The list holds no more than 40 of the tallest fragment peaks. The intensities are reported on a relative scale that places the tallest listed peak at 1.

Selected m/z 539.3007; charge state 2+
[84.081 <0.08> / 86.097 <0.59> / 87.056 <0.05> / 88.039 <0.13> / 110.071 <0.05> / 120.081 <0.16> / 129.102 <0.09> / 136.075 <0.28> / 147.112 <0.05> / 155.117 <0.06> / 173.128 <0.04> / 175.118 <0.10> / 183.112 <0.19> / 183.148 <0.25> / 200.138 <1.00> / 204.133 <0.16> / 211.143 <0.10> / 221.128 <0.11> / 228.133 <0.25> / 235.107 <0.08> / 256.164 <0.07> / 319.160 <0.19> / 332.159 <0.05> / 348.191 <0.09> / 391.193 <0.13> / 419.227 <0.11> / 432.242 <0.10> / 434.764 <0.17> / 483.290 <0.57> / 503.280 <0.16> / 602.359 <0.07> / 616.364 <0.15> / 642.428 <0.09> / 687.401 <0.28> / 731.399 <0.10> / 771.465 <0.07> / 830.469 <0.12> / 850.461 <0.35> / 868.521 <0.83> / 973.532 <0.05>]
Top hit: NLYALAIDGK
Confidence in the match: very strong, 99%
PTMs: none
Elemental formula: C49H80N12O15
Calculated monoisotopic mass: 1076.5866 Da
Error: +0.2 ppm
Intensity explained: 58%
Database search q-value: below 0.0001
Ion assignments: 147.112 y1 | 204.133 y2 | 319.160 y3 | 432.242 y4 | 503.280 y5 | 616.364 y6 | 687.401 y7 | 850.461 y8 | 228.133 b2 | 391.193 b3 | 129.102 y1-H2O | 87.056 a1 | 200.138 a2 | 235.107 int. YA | 256.164 int. ALA | 348.191 int. LYA | 419.227 int. YALA | 84.081 imm(K-NH3) | 86.097 imm(L/I) | 88.039 imm(D) | 136.075 imm(Y)

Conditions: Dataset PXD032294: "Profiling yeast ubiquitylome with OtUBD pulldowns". Organism of origin: Saccharomyces cerevisiae. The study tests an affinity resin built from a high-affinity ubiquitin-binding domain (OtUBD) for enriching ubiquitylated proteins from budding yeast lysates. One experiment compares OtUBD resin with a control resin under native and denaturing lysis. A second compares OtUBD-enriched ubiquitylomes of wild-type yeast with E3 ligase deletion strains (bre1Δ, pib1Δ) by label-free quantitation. Protein digestion was performed with trypsin. Instrument | Q Exactive.